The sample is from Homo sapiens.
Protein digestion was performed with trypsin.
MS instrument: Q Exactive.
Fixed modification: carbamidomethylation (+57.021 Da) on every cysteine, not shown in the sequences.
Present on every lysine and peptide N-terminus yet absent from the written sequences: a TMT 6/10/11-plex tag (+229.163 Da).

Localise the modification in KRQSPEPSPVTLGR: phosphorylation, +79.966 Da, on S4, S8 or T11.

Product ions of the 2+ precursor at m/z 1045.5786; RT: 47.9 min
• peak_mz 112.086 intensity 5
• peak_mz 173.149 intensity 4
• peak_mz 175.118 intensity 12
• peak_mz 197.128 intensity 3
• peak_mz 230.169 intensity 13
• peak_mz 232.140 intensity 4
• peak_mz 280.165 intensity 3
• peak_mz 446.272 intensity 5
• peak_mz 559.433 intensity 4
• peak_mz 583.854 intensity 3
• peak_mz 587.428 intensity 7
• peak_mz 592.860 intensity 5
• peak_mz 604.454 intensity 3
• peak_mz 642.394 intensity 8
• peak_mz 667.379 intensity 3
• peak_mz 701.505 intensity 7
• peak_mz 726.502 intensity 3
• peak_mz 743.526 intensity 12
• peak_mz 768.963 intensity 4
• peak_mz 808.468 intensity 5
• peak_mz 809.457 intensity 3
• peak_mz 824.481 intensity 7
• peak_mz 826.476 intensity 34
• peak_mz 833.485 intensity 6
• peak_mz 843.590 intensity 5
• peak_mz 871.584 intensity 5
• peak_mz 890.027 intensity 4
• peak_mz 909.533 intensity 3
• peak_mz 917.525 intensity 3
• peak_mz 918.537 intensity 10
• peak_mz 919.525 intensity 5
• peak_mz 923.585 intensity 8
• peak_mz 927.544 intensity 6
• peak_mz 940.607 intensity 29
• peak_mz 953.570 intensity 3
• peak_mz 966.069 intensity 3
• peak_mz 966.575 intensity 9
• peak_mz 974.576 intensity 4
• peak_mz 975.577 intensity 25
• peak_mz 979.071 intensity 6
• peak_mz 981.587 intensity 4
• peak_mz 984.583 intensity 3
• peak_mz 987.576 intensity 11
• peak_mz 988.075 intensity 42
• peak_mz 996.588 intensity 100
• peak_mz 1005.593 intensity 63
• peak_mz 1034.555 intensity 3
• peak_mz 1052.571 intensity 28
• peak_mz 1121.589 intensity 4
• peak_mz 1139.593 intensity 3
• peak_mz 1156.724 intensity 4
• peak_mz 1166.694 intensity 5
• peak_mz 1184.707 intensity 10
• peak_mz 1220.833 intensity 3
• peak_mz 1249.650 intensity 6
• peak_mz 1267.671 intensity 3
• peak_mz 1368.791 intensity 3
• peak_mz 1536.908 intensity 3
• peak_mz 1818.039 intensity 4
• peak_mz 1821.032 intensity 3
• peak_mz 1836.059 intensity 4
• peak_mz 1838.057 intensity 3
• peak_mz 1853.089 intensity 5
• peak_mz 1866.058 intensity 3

y8 at 826.476 and y10 at 1052.571 will fit S4 but will not fit S8. S4 accounts for y6 at 642.394, y8 at 826.476 and y10 at 1052.571, which T11 cannot do. The modification is assigned to S4: KRQS(ph)PEPSPVTLGR.

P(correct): 0.99
Matched peaks: 112.086 (immonium R-NH3), 175.118 (y1), 197.128 (int. PV), 230.169 (cleaved tag), 232.140 (y2), 446.272 (y4), 559.433 (a1), 587.428 (b1), 642.394 (y6), 726.502 (b2-NH3), 743.526 (b2), 808.468 (y8-H2O), 809.457 (y8-NH3), 824.481 (b11-H3PO4++), 826.476 (y8), 843.590 (a3), 871.584 (b3), 909.533 (b13-H3PO4++), 940.607 (b4-H3PO4), 996.588 (p-H3PO4++), 1034.555 (y10-H2O), 1052.571 (y10), 1121.589 (y11-H3PO4), 1166.694 (b6-H3PO4), 1249.650 (y12-H3PO4), 1818.039 (b13-H3PO4)